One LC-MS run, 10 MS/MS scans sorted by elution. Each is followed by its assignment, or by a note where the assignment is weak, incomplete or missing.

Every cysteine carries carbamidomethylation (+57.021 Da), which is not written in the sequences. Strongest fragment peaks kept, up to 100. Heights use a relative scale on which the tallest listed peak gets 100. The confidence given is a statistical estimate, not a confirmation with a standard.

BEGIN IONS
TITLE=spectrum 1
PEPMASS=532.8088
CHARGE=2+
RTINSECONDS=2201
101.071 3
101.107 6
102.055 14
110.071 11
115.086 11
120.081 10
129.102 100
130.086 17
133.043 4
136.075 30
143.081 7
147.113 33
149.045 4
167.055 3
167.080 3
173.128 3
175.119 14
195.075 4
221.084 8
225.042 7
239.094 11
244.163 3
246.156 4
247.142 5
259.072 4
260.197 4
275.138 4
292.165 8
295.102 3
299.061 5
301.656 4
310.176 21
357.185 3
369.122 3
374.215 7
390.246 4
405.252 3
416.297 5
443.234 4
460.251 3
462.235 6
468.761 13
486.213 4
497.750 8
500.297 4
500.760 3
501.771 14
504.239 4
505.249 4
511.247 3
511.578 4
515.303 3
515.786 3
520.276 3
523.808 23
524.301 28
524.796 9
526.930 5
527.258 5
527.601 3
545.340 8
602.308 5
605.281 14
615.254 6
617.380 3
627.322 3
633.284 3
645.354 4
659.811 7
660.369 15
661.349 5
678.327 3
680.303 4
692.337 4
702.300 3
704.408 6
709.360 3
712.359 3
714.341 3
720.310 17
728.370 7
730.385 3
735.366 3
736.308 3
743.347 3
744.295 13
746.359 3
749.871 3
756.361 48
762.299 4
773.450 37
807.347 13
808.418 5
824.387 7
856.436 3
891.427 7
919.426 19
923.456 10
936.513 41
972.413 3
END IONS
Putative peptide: KYIDEIRK - probable
Modified residues: none; Bond coverage: 6 of 7; Stretches of unproven order: I6-R7
Ion assignments: {"y1": 147.113, "y3": 416.297, "y4": 545.340, "y5": 660.369, "y6": 773.450, "y7": 936.513, "y7++": 468.761, "b2": 292.165, "b3": 405.252, "b4": 520.276, "y1-H2O": 129.102, "y1-NH3": 130.086, "y7-NH3++": 460.251, "b2-NH3": 275.138, "a1": 101.107, "p-H2O++": 523.808, "imm. E": 102.055, "imm. Y": 136.075}

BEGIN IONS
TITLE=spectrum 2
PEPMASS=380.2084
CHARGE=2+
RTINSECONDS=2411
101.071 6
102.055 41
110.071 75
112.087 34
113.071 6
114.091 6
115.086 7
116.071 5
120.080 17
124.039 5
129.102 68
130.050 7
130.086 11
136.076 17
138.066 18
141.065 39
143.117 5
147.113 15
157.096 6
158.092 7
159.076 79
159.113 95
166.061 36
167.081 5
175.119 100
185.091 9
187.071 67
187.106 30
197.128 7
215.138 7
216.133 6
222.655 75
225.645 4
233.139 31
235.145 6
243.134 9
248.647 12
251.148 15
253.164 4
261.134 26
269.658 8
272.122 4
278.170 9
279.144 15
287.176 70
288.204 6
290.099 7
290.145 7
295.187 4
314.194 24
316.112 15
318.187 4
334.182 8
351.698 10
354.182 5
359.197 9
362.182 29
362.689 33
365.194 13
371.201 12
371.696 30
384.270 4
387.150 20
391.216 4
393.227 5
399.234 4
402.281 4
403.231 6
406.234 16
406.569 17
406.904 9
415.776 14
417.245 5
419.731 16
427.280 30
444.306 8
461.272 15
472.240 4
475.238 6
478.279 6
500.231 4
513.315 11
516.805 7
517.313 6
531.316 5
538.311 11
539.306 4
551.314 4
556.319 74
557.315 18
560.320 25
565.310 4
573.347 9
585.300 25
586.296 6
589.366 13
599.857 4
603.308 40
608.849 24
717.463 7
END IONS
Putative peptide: unassigned

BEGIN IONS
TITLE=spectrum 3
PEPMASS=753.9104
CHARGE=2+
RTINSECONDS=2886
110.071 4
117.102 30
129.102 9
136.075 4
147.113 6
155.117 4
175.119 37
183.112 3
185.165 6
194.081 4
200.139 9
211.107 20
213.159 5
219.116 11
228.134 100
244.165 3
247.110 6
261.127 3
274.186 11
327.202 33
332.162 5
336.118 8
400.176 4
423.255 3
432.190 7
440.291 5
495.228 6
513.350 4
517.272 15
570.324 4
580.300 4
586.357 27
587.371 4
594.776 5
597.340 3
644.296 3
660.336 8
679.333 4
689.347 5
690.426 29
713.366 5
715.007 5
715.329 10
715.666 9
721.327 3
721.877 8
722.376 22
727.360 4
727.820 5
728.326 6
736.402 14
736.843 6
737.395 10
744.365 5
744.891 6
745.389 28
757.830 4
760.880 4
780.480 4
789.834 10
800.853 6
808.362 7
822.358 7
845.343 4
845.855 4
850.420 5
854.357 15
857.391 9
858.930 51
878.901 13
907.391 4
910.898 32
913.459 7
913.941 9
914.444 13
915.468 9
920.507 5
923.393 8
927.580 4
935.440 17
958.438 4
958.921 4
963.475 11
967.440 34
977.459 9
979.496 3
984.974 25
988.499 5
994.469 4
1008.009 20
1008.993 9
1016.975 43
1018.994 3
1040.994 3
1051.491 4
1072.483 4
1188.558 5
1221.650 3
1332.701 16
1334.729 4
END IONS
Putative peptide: unknown
Several fragments fit a peptide of similar m/z: VQVILECTEHKDSGM(ox)PGTSR [z=3] - y1 175.119, b2 228.134, b3 327.202, y5 517.272, y7 721.327, y8 808.362, y9 923.393, y10 1051.491

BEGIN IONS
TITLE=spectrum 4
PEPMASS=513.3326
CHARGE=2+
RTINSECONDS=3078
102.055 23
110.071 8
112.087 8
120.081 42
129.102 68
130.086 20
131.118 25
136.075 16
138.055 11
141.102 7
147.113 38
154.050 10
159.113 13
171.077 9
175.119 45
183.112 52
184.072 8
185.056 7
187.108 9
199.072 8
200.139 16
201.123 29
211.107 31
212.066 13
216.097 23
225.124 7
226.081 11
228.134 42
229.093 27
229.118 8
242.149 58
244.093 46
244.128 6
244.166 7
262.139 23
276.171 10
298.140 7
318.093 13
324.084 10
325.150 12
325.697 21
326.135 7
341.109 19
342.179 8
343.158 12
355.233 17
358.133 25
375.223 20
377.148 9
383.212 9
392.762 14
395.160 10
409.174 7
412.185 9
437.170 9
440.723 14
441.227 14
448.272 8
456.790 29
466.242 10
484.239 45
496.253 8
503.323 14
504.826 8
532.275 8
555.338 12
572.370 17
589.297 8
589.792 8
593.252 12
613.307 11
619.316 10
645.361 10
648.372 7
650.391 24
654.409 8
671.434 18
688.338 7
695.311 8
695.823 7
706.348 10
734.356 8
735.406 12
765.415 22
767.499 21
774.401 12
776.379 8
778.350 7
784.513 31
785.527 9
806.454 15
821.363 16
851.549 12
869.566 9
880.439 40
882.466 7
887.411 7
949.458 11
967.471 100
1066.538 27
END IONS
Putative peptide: IQLVGALRR - favoured
Ion assignments: {"y1": 175.119, "y6": 671.434, "y7": 784.513, "y7++": 392.762, "y8++": 456.790, "b2": 242.149, "b3": 355.233, "b8": 851.549, "y5-NH3": 555.338, "y6-NH3": 654.409, "y8-NH3++": 448.272, "b2-NH3": 225.124, "p-NH3++": 504.826, "imm. R-NH3": 112.087}
Probably mixed in: LNNEVSDDFKLDK [z=3] - y1 147.113, b2 228.134, y2 262.139, b3 342.179, y3 375.223, y5 650.391, y6 765.415, y7 880.439, y8 967.471, y9 1066.538

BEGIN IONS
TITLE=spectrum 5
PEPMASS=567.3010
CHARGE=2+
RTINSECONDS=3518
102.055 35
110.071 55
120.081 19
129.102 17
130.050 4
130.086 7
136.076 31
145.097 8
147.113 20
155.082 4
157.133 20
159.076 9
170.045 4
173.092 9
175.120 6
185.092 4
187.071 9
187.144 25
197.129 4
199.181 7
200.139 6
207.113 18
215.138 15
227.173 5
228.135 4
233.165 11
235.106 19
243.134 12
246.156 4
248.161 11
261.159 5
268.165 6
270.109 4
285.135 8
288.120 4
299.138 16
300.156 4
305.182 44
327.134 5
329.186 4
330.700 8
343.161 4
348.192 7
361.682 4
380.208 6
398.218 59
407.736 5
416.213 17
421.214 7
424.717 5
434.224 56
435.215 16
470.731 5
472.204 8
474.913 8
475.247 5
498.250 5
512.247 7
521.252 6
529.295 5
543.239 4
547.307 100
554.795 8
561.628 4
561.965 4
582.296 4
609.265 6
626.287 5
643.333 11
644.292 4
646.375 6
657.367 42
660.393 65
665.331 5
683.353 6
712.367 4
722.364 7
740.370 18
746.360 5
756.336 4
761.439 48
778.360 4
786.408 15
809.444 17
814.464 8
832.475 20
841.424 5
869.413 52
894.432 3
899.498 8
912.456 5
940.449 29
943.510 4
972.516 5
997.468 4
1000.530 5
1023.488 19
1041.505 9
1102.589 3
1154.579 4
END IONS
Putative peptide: unidentified
Several fragments fit a peptide of similar m/z: LFHPSTGEATLIEGTK [z=3] - y1 147.113, y2 248.161, b2 261.159, y3 305.182, b3 398.218, y4 434.224, y5 547.307, y6 660.393, b6 683.353, b7 740.370, y7 761.439, y8 832.475, b8 869.413, b9 940.449, b10 1041.505, b11 1154.579

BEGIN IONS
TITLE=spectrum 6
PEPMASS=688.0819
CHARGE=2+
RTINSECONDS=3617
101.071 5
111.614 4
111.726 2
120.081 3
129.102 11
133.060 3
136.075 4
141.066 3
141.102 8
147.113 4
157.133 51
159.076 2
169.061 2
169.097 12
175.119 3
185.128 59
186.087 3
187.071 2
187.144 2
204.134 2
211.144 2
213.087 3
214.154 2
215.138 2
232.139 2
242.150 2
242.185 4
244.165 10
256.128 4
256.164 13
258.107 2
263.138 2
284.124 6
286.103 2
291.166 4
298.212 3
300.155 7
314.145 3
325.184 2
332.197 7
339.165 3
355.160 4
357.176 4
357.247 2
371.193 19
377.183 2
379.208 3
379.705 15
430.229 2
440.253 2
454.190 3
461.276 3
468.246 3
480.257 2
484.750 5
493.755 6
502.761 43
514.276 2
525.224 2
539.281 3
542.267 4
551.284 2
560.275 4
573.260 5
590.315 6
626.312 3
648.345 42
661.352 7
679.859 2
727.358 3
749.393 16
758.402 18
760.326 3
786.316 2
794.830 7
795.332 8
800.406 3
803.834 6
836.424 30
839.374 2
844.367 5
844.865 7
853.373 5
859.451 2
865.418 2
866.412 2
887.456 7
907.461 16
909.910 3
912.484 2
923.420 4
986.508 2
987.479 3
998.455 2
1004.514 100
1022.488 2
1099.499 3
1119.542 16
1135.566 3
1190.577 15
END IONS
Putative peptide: no peptide assigned

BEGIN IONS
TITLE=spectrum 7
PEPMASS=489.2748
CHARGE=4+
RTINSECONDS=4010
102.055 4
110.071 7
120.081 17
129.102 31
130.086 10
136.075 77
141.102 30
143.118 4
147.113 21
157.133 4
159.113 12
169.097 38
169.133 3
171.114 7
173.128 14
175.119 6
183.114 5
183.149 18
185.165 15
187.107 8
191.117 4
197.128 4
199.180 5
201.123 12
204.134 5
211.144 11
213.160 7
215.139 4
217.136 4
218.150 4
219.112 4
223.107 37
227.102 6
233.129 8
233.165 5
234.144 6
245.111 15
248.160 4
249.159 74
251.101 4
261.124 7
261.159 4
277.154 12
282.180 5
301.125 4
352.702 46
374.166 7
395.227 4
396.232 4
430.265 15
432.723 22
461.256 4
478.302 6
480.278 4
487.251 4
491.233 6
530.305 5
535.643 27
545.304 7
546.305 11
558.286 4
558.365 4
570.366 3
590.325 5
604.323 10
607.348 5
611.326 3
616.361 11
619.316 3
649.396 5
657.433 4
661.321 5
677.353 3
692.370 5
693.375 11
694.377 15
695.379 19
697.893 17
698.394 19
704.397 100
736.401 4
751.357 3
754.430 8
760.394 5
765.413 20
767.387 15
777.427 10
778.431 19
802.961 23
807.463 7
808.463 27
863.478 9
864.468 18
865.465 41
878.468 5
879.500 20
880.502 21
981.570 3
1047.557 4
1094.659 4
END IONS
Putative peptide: TISPHRWGIGAIAGYGIGK - uncertain
Ion assignments: {"y1": 147.113, "y2": 204.134, "y3++": 159.113, "b2": 215.139, "b7": 878.468, "y1-H2O": 129.102, "y1-NH3": 130.086, "y2-NH3": 187.107, "b2-H2O": 197.128, "imm. H": 110.071, "imm. Y": 136.075}

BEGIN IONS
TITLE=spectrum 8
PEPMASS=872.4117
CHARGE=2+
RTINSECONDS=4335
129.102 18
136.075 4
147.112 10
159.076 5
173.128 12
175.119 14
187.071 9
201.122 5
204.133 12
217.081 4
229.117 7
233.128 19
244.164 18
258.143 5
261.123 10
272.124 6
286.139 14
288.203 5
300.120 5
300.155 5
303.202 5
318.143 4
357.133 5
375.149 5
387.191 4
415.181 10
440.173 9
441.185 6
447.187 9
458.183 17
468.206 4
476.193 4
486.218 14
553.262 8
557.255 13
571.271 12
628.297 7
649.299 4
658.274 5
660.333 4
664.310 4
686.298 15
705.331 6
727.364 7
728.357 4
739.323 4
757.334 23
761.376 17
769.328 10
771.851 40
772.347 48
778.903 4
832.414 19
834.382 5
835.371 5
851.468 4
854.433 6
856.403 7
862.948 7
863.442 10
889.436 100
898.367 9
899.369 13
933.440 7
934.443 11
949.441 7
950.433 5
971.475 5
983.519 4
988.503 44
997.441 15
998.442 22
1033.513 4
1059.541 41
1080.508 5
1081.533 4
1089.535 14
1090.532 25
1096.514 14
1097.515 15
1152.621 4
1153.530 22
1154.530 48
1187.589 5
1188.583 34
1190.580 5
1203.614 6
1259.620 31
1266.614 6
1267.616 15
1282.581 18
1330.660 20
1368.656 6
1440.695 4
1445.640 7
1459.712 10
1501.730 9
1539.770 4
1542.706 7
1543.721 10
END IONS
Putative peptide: no reliable match
Several fragments fit a peptide of similar m/z: DAVEAAEAVGATQDELR [z=2] - y1 175.119, b2 187.071, b3 286.139, y2 288.203, b4 415.181, b5 486.218, b6 557.255, y5 660.333, b7 686.298, b8 757.334, y6 761.376, y7 832.414, b9 856.403, y8 889.436, y9 988.503, y10 1059.541, y11 1188.583, y12 1259.620, y13 1330.660

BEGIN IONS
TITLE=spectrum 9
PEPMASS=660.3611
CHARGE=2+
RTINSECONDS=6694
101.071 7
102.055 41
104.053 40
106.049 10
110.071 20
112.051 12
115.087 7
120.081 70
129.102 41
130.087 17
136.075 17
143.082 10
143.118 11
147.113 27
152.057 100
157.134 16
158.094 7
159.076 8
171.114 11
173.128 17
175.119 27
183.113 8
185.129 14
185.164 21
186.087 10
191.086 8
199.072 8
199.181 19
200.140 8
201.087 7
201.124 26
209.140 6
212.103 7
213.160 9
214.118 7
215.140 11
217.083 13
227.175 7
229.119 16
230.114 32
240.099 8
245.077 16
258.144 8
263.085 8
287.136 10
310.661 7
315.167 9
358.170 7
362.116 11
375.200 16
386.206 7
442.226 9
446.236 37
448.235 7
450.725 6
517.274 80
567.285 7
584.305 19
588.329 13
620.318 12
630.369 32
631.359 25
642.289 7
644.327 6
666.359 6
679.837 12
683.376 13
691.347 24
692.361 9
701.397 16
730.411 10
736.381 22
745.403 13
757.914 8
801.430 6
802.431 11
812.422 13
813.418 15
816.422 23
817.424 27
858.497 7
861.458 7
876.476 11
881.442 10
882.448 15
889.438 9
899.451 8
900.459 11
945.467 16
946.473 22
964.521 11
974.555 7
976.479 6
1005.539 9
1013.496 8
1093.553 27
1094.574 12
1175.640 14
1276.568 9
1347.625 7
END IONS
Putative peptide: no confident match
Several fragments fit a peptide of similar m/z: TPVSQAVESMEDAIAAAER [z=3] - y1 175.119, y3 375.200, y4 446.236, y5 517.274, b6 584.305, b7 683.376, y7 701.397, y8 816.422, b9 899.451, y9 945.467

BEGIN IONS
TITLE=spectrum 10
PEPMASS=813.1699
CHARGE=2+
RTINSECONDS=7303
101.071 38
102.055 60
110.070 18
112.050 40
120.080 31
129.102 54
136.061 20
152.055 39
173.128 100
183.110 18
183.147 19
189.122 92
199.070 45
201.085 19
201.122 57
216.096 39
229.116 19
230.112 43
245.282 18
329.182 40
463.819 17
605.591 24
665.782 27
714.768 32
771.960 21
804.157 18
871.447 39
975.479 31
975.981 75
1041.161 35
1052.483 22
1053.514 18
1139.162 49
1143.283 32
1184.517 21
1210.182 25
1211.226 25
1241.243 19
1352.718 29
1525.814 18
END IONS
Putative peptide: unidentified

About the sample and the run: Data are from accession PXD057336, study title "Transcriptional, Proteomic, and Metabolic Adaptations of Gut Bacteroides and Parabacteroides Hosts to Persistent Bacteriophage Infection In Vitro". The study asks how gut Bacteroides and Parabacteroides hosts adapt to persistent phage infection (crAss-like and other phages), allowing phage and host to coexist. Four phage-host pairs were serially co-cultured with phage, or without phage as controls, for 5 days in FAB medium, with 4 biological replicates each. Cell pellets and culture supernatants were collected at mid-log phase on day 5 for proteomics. Pellets and lyophilized supernatants were lysed in SDS/TEAB, reduced with DTT, alkylated with IAA and trypsin-digested on S-Trap columns. 1D nanoLC-MS/MS ran on a 75 cm C18 column with a 140 min gradient on an Orbitrap Exploris 480, top-15 DDA. Proteolytic enzyme: trypsin. Fragmentation by HCD; spectra measured on Orbitrap Exploris 480.